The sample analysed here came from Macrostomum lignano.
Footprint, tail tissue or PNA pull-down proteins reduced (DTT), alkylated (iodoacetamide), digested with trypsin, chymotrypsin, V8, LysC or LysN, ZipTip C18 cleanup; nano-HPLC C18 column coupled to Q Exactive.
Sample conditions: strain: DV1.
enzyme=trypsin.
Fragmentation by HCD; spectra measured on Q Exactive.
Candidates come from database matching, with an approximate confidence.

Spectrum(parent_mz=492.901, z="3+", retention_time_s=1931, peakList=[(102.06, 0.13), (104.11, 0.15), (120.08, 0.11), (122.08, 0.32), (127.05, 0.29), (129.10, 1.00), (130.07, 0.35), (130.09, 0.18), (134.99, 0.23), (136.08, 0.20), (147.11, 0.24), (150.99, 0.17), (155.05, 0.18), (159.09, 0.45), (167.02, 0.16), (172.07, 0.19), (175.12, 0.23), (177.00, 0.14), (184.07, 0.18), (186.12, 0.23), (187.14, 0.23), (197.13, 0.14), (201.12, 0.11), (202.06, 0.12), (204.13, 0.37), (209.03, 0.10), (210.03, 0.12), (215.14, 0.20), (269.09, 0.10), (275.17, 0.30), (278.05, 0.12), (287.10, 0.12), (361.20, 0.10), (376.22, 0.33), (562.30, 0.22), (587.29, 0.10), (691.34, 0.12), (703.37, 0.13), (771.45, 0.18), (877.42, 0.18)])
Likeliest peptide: GNDQGKWEWTAGK (very high, 99%)
PTMs: none
Share of listed intensity explained: 52%
Bond coverage: 9 of 12
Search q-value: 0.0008
From protein: Calreticulin (BOX15_Mlig004264g3, A0A267FN87)
Residues: 41-53
Taxon: Macrostomum lignano
Order taken from the database: G1-N2, Q4-K6
Peak annotations:
102.06 immonium E
129.10 y1-H2O+
130.09 y1-NH3+
147.11 y1+
155.05 b2-NH3+
159.09 immonium W
172.07 b2+
186.12 y2-H2O+
204.13 y2+
269.09 b3-H2O+
275.17 y3+
287.10 b3+
376.22 y4+
562.30 y5+
587.29 y10-NH3++
691.34 y6+
877.42 y7+